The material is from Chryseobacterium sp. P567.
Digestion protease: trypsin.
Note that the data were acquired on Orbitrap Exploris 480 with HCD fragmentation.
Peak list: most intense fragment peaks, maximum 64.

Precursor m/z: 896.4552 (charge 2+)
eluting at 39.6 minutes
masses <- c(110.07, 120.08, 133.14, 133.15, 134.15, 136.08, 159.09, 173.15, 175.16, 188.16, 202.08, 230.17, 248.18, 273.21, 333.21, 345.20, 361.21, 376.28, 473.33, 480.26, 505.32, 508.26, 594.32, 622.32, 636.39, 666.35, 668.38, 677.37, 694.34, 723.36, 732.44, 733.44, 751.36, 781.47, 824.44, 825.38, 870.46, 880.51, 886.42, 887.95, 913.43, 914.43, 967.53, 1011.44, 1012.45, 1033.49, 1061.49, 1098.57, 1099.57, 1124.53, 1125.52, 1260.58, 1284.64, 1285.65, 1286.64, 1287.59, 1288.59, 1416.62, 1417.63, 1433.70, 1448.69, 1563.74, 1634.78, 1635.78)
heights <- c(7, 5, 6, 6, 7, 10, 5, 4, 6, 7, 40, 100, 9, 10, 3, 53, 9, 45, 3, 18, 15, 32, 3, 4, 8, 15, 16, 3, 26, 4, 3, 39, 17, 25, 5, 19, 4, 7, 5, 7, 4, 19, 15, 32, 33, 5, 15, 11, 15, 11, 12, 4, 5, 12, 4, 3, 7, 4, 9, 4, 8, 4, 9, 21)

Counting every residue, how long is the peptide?
The peptide has 10 residues.

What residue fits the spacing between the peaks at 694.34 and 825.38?
Between the peaks lies a gap of 131.04, matching methionine (M), for which the residue mass is 131.04.

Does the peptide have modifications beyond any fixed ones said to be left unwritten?
Yes. Modification entry: a TMT 6/10/11-plex tag on the N-terminus and a TMT 6/10/11-plex tag on K10.

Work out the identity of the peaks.
376.28 (y1); 505.32 (y2); 668.38 (y3); 781.47 (y4); 967.53 (y6); 1098.57 (y7); 1284.64 (y8); 345.20 (b1); 508.26 (b2); 694.34 (b3); 825.38 (b4); 1011.44 (b6); 1124.53 (b7); 1287.59 (b8); 1416.62 (b9); 480.26 (a2); 666.35 (a3); 887.95 (precursor-NH3++); 136.08 (immonium Y); 159.09 (immonium W); 230.17 (whole tag); 1012.45 (b6 iso1); 1125.52 (b7 iso1)

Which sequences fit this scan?
(+229.16)-DYWMADLYEK(+229.16) (confidence 99%)

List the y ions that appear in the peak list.
y1, y2, y3, y4, y6, y7 and y8.

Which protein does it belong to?
Acetate--CoA ligase (acs, A0A411DN85, Chryseobacterium indologenes), residues 220 to 229.

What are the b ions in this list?
b1, b2, b3, b4, b6, b7, b8 and b9.

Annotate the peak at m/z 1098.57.
At m/z 1098.57 the ion is y7, which denotes the last 7 residues (MADLYEK), charge 1+.